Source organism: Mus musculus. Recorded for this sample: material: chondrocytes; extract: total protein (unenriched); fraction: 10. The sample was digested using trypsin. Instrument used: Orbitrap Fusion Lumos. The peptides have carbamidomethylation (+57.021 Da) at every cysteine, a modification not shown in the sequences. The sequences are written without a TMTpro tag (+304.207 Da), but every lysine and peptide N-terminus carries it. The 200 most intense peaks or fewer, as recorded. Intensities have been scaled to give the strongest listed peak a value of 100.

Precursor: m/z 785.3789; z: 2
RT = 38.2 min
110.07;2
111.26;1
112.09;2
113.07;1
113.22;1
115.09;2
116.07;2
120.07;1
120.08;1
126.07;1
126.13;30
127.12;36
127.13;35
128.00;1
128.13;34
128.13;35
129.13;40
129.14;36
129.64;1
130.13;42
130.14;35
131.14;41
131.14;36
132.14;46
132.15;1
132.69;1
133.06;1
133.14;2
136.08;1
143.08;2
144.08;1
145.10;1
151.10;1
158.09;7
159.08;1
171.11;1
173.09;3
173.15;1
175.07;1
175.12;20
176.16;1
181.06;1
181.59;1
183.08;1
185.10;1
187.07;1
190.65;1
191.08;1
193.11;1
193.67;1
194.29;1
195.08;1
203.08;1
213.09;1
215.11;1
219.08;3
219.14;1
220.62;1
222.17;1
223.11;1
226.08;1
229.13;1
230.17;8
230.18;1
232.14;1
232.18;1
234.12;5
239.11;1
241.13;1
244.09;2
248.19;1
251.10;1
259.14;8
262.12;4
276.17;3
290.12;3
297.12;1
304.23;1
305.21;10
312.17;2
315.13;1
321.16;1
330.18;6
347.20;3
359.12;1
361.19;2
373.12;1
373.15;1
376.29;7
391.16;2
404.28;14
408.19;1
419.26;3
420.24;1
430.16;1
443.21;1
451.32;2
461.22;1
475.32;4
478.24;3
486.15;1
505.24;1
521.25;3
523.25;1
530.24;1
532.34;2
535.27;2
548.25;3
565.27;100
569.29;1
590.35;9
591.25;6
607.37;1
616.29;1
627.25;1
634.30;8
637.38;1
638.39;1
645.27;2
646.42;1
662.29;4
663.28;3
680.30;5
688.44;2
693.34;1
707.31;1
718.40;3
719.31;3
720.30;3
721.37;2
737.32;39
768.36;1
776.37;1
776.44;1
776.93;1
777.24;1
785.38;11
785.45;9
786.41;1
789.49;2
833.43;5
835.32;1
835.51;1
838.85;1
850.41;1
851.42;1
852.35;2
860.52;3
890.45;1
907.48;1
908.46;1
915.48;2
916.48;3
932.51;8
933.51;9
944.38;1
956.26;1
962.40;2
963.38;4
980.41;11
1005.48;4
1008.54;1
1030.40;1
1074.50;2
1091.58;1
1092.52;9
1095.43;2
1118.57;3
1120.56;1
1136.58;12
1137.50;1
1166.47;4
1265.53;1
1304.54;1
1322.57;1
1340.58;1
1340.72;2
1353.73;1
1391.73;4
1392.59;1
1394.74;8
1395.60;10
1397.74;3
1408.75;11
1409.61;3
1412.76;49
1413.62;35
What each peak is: 175.12 y1 +R; 276.17 y2 +T; 347.20 y3 +A; 478.24 y4 +M; 565.27 y5 +S; 680.30 y6 +D; 737.32 y7 +G; 852.35 y8 +D; 980.41 y9 +Q; 1095.43 y10 +D; 1166.47 y11 +A; 404.28 b1 +V; 475.32 b2 +A; 590.35 b3 +D; 718.40 b4 +Q; 833.43 b5 +D; 890.45 b6 +G; 1005.48 b7 +D; 1092.52 b8 +S; 158.09 y1-NH3; 259.14 y2-NH3; 330.18 y3-NH3; 461.22 y4-NH3; 548.25 y5-NH3; 662.29 y6-H2O; 663.28 y6-NH3; 719.31 y7-H2O; 720.30 y7-NH3; 835.32 y8-NH3; 962.40 y9-H2O; 963.38 y9-NH3; 1074.50 b8-H2O; 376.29 a1; 776.37 parent-H2O 2+; 145.10 int AT-CO; 159.08 int AD-CO; 173.09 int AT; 187.07 int AD; 191.08 int SM-CO; 203.08 int MA; 219.08 int SM; 244.09 int DQ; 290.12 int SMA; 315.13 int ADQ; 359.12 int DQD; 391.16 int SMAT; 430.16 int ADQD; 112.09 Imm-R-NH3; 305.21 intact tag; 126.13 reporter; 127.12 reporter; 127.13 reporter; 128.13 reporter; 128.13 reporter; 129.13 reporter; 129.14 reporter; 130.13 reporter; 130.14 reporter; 131.14 reporter; 131.14 reporter; 132.14 reporter; 132.15 reporter; 133.14 reporter
What it could be:
1. VADQDGDSMATR (99%)
Modified residues: only the fixed ones | Molecular formula: C56[13C]7H105N17[15N]2O25S | Calculated mass: 1568.7425 Da | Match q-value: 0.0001 | Precursor neutral mass: 1568.743 Da